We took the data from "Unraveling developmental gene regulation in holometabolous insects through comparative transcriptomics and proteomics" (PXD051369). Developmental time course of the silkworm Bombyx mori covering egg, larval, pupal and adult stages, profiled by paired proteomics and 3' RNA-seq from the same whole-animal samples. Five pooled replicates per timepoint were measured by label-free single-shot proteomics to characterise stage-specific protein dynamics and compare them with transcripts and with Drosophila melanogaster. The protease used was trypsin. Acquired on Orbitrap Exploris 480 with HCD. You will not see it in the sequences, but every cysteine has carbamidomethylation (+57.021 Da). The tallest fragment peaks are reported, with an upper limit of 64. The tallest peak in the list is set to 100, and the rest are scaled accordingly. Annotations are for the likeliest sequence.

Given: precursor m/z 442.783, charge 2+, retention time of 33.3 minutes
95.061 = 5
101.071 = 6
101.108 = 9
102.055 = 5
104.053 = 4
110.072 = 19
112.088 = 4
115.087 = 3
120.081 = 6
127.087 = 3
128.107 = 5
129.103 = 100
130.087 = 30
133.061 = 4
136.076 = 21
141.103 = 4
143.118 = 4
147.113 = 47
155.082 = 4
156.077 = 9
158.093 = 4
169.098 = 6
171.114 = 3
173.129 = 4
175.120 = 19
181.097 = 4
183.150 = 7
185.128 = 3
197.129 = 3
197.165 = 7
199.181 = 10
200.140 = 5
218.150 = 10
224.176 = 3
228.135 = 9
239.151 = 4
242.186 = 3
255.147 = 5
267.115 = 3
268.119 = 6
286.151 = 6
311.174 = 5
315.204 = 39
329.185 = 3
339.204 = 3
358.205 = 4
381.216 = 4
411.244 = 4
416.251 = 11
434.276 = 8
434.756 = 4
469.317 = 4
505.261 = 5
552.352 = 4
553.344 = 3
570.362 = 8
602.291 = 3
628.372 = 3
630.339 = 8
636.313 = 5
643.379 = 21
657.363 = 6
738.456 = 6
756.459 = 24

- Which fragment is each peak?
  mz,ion
147.11,y1+
218.15,y2+
315.20,y3+
416.25,y4+
643.38,y6+
756.46,y7+
242.19,b2+
469.32,b4+
570.36,b5+
738.46,b7+
129.10,y1-H2O+
130.09,y1-NH3+
200.14,y2-H2O+
224.18,b2-H2O+
339.20,b3-NH3+
552.35,b5-H2O+
101.11,a1+
311.17,internal-NIT-H2O
329.19,internal-NIT

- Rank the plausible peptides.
  KLNITPAK
Est. probability: 99%

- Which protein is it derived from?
  Nucleolin 1 (A0A8R2R3I2), residues 116 to 123 (not unique: other genes encoding it, 1).